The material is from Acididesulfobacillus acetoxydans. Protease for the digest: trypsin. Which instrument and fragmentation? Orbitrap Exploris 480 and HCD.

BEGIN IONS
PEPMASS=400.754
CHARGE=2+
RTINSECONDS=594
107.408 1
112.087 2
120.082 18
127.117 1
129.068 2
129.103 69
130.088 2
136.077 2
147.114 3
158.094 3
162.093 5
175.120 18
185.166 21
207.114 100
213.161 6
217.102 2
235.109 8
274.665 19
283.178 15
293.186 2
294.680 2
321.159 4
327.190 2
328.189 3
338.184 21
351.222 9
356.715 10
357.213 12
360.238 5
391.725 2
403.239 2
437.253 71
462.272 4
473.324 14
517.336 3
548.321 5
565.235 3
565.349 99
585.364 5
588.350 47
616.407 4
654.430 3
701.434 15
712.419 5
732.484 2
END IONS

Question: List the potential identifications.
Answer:
1. VLDLGKR	almost certain

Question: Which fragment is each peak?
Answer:
ion	m/z
y1	175.120
y3	360.238
y4	473.324
y5	588.350
y5^2	294.680
y6	701.434
y6^2	351.222
b2	213.161
b3	328.189
y1-NH3	158.094
a2	185.166
R-NH3 immonium	112.087

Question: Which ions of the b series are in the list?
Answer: b2 and b3.